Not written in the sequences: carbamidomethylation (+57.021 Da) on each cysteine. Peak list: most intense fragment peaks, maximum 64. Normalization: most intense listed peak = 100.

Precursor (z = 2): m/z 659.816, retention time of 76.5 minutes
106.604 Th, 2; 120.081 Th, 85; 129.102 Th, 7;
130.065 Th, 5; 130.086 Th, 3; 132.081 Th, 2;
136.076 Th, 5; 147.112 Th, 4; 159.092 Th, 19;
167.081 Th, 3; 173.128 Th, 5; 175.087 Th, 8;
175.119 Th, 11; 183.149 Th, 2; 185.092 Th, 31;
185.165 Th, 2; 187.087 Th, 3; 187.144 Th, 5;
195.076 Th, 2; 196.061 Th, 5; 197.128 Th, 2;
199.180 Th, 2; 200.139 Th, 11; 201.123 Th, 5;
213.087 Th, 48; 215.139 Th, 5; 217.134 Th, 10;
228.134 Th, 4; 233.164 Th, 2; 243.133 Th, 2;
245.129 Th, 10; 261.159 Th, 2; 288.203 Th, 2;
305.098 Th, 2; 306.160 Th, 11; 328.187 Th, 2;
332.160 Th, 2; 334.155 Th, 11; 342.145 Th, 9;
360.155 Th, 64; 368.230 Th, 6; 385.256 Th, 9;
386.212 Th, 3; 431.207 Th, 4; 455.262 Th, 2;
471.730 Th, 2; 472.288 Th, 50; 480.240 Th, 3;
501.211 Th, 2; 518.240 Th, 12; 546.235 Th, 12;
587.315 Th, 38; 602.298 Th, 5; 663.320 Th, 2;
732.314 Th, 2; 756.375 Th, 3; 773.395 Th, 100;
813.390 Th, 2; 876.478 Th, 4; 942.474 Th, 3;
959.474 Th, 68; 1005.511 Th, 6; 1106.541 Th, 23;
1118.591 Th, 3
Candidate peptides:
1) DPFWWDSPLR, probability 99%
Formula: C64H83N15O16
Theoretical neutral mass: 1317.6142 Da
Share of listed intensity explained: 84%
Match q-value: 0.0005
Protein: Myofilin (PSYICH_LOCUS15409, A0A9P0D7X3)
Protein positions: 263-272
Species: Psylliodes chrysocephalus
Residues the ladder does not order: none
Assignments: 120.08 (imm(F)), 159.09 (imm(W)), 175.12 (y1), 185.09 (a2), 195.08 (b2-H2O), 213.09 (b2), 217.13 (int PF-CO), 245.13 (int PF), 288.20 (y2), 306.16 (int FW-CO), 332.16 (a3), 334.16 (int FW), 342.15 (b3-H2O), 360.16 (b3), 368.23 (y3-NH3), 385.26 (y3), 431.21 (int PFW), 455.26 (y4-NH3), 471.73 (y7-NH3^2), 472.29 (y4), 480.24 (y7^2), 518.24 (a4), 546.24 (b4), 587.32 (y5), 602.30 (y9^2), 732.31 (b5), 773.40 (y6), 959.47 (y7), 1106.54 (y8)

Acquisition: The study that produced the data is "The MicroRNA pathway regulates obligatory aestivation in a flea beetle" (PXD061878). Sample source (organism): Psylliodes chrysocephalus. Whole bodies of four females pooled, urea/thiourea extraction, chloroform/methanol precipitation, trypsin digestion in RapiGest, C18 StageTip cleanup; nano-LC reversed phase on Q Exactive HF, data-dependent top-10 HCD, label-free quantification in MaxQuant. Sample details: material: whole body, adult females (pool of 4). The enzyme used for digestion was trypsin. Peptides were fragmented with HCD.